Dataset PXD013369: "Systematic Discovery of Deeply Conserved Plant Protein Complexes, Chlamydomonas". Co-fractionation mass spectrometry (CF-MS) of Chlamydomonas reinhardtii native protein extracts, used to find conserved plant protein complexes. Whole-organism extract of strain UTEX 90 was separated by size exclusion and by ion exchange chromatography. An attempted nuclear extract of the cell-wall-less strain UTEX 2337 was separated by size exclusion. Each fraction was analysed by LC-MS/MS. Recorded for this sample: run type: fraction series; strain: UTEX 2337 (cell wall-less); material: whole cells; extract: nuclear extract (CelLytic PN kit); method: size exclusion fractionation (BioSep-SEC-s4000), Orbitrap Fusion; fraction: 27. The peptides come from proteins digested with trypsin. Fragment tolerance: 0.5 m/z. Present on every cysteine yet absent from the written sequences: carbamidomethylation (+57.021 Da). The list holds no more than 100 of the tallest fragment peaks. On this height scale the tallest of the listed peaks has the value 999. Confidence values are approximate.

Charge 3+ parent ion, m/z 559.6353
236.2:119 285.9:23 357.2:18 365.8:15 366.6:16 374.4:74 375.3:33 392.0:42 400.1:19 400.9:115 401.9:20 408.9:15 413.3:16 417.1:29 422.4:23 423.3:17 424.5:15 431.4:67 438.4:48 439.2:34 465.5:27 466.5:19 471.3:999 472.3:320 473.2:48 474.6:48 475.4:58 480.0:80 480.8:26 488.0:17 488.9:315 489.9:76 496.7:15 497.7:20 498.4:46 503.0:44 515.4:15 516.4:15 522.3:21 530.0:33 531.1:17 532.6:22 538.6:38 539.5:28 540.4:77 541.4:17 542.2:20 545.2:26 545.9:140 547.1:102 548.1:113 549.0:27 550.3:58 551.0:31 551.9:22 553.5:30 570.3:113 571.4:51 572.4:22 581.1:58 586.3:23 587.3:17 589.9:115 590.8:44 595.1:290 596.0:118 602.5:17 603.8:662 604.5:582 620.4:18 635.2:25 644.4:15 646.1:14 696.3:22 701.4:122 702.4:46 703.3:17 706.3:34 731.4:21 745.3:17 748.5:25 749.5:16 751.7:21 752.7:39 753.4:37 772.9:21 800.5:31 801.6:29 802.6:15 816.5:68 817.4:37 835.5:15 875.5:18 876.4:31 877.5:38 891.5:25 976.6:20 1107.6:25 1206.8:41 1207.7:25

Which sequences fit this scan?
QQHILQLDMVPAQR (very high)

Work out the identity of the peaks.
y4++ 236.2
b7++ 431.4
y4 471.3
y4 isotope 472.3
b8++ 488.9
y5 570.3
y5 isotope 571.4
b10-H2O++ 595.1
b10++ 603.8
y6 701.4
y6 isotope 702.4
b6-NH3 731.4
b6 748.5
y7 816.5
y7 isotope 817.4
b8 976.6
b9 1107.6
b10 1206.8
b10 isotope 1207.7

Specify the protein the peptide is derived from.
Uncharacterized protein (CHLRE_02g087600v5, A0A2K3E133), residues 665 to 678.

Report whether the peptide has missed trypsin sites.
No, none.

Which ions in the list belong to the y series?
y4, y5, y6 and y7.

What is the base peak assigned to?
m/z 471.3, ion y4, the last 4 residues (PAQR), charge 1+.